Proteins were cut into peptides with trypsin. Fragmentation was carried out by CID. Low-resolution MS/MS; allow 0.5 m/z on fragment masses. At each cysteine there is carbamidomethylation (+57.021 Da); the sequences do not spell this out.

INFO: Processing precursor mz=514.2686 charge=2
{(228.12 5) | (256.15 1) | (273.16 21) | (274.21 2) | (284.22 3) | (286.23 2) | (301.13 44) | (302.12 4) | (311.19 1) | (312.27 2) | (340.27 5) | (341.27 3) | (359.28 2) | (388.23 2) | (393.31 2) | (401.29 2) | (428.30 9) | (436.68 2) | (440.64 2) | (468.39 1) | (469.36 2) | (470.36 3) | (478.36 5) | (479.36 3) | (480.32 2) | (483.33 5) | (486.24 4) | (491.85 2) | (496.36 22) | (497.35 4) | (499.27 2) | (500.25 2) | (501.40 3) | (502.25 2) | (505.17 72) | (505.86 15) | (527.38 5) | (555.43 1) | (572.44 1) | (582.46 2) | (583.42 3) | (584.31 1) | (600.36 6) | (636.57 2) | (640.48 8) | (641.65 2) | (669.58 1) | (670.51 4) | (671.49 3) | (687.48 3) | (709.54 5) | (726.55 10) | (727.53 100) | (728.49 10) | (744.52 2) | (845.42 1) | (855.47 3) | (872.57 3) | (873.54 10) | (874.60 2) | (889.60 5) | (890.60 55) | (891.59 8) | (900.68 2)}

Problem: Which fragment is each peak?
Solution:
mz,ion
727.53,y7
505.17,parent-18(2+)
890.60,y8
301.13,b2
273.16,a2
873.54,b8
728.49,y7 isotope
726.55,b7-18
428.30,y4
891.59,y8 isotope
640.48,y6
600.36,b5
527.38,y5
709.54,y7-18
483.33,b4-18
855.47,b8-18
341.27,y3
501.40,b4
284.22,y2
872.57,y8-18
687.48,b6
744.52,b7
388.23,b3
641.65,y6 isotope
874.60,b8 isotope

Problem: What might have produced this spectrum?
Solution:
  HYSIVSGEK(+8) (0.99)

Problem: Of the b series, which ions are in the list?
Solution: b2, b3, b4, b5, b6, b7 and b8.

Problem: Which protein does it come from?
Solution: nitric oxide dioxygenase (NWMN_0175, A0A0H3K6G1), residues 201 to 209.

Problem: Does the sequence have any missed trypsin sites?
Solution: Count: 0.